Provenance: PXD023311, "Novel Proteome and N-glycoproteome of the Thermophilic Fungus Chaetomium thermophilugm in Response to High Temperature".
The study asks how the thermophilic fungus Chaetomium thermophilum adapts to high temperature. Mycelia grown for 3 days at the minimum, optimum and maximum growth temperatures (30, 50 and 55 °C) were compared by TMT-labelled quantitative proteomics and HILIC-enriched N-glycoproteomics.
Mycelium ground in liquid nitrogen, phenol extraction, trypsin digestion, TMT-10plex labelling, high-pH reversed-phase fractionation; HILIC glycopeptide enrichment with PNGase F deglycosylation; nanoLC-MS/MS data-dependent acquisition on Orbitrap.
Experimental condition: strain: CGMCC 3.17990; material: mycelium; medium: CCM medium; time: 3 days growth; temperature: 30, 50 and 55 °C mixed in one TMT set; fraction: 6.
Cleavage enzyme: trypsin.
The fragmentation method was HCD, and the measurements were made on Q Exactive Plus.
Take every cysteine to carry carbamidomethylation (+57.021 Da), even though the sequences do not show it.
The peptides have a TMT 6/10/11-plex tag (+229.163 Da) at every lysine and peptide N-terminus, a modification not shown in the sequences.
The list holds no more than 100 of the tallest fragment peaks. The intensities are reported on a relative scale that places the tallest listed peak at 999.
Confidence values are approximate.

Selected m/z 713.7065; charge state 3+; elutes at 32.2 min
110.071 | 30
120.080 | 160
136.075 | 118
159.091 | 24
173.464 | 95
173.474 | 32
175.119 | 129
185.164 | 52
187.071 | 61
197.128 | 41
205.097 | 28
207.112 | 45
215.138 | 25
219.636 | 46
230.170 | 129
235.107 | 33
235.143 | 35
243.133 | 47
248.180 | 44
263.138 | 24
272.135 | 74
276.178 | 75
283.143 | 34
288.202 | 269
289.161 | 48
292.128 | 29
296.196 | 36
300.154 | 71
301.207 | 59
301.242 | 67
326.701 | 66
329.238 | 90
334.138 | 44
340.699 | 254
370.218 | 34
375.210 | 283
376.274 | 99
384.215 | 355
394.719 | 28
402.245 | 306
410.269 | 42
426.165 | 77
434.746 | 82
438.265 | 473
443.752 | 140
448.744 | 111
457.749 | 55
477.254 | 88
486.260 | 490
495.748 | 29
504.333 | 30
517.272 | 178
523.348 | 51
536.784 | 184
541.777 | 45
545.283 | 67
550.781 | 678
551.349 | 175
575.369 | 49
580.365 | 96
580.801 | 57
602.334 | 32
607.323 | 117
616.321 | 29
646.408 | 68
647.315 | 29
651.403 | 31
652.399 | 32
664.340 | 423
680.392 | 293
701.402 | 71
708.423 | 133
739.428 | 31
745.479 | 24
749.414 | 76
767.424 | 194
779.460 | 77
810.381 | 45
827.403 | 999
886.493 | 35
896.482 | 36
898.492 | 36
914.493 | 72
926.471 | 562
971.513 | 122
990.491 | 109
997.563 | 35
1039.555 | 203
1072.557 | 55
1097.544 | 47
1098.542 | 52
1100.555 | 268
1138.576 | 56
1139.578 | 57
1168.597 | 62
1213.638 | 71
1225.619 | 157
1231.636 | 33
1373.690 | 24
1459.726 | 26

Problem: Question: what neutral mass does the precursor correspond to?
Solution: The expression (m/z − 1.00728) × 3 evaluates to 2138.098 Da.

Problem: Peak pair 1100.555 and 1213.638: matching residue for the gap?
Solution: A gap of 113.083 fits leucine or isoleucine (L/I), residue mass 113.084.

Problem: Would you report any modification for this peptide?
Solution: Modifications to report: none.

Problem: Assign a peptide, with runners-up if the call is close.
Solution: AHLESFGELVYFDINR
Estimated probability: 0.99
Runners-up: none found

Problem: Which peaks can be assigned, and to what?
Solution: 110.071 = H immonium, 120.080 = F immonium, 136.075 = Y immonium, 175.119 = y1, 187.071 = int GE, 205.097 = int FG, 207.112 = int SF-CO, 215.138 = int LE-CO, 219.636 = b2++, 230.170 = cleaved tag, 235.107 = int SF, 235.143 = int VY-CO, 243.133 = int LE, 263.138 = int VY, 272.135 = y2-NH3, 276.178 = b3++, 289.161 = y2, 292.128 = int SFG, 300.154 = int GEL, 301.207 = b1, 334.138 = int FGE, 340.699 = b4++, 375.210 = b5-H2O++, 384.215 = b5++, 402.245 = y3, 410.269 = a2, 426.165 = int YFD, 438.265 = b2, 448.744 = b6-H2O++, 457.749 = b6++, 477.254 = b7-H2O++, 486.260 = b7++, 517.272 = y4, 541.777 = b8-H2O++, 550.781 = b8++, 551.349 = b3, 607.323 = b9++, 647.315 = y5-NH3, 652.399 = a4, 664.340 = y5, 680.392 = b4, 739.428 = a5, 749.414 = b5-H2O, 767.424 = b5, 810.381 = y6-NH3, 827.403 = y6, 886.493 = a6, 896.482 = b6-H2O, 914.493 = b6, 926.471 = y7, 971.513 = b7, 1039.555 = y8, 1072.557 = a8, 1100.555 = b8, 1168.597 = y9, 1213.638 = b9, 1225.619 = y10, 1459.726 = y12